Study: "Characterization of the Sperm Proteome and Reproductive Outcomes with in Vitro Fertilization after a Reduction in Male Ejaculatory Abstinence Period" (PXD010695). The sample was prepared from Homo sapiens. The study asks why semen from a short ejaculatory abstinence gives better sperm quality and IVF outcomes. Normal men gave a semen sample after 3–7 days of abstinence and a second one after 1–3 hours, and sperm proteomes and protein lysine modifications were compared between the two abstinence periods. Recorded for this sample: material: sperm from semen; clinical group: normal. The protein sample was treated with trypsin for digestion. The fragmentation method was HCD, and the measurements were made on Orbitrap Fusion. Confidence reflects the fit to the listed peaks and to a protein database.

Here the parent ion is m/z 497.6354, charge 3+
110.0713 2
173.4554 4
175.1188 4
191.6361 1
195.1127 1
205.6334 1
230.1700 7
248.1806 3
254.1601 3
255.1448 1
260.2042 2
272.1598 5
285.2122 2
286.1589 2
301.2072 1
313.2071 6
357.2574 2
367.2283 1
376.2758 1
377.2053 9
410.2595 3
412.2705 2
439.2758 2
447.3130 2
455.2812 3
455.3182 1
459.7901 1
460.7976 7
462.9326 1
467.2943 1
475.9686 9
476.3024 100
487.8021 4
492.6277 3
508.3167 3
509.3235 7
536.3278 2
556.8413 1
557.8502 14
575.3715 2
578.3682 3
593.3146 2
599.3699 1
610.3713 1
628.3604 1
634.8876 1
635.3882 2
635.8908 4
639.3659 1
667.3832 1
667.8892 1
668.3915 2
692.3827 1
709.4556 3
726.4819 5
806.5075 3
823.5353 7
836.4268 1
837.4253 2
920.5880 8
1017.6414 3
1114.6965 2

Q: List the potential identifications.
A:
* [+229.1629]-M[+15.9949]PPPPPK[+229.1629]PR	99%

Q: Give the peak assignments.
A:
m/z 175.1188: y1
m/z 230.1700: cleaved tag
m/z 254.1601: y2-H2O
m/z 255.1448: y2-NH3
m/z 377.2053: b1
m/z 410.2595: b2-CH4SO
m/z 412.2705: y5^2
m/z 460.7976: y6^2
m/z 476.3024: precursor-CH4SO^3
m/z 509.3235: y7^2
m/z 557.8502: y8^2
m/z 610.3713: b7^2
m/z 709.4556: y4-NH3
m/z 726.4819: y4
m/z 806.5075: y5-NH3
m/z 823.5353: y5
m/z 920.5880: y6
m/z 1017.6414: y7
m/z 1114.6965: y8